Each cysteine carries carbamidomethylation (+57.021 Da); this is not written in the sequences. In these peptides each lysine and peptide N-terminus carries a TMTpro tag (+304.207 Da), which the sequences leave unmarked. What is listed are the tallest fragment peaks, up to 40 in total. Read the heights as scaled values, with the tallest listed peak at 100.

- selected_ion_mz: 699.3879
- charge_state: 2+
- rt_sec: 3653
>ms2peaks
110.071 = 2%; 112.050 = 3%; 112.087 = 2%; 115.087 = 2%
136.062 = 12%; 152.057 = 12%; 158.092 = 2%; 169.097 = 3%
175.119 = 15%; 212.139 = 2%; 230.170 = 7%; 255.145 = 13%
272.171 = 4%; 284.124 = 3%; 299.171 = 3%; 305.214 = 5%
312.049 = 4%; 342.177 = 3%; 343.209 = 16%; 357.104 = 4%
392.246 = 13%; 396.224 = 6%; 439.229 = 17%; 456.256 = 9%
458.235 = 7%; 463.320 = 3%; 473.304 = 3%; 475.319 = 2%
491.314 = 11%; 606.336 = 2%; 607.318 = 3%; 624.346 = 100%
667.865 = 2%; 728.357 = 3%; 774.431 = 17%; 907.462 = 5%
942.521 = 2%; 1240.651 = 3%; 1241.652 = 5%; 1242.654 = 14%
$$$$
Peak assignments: 112.087 [imm. R-NH3], 158.092 [y1-NH3], 169.097 [int PA], 175.119 [y1], 255.145 [y5-H2O++], 284.124 [int PAD], 305.214 [tag ion], 342.177 [y3-NH3], 392.246 [b1], 439.229 [y4-NH3], 456.256 [y4], 463.320 [a2], 473.304 [b2-H2O], 491.314 [b2], 606.336 [y6-H2O], 607.318 [y6-NH3], 624.346 [y6], 774.431 [b5], 907.462 [y9], 942.521 [b7]
First choice: SVPADPAPPSR
Reliability: high
Chemical formula: C55[13C]7H101N15[15N]2O19
Mass error: -1.6 ppm
Matched intensity: 67%
Backbone bonds with an ion: 5 of 10
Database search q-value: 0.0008
Precursor neutral mass: 1396.761 Da

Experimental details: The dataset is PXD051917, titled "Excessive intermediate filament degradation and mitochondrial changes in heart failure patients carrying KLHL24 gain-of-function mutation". The biological material was derived from Homo sapiens. Cardiomyocytes were lysed in SDS, reduced, alkylated, digested with trypsin, labelled with TMTpro, pooled and split into 20 high-pH fractions. FFPE heart tissue was digested label-free. Both were run on nanoLC C18 with Orbitrap Exploris 480 DDA. Proteolysis was carried out with trypsin. For these measurements the instrument was Orbitrap Exploris 480 and fragmentation was done by HCD.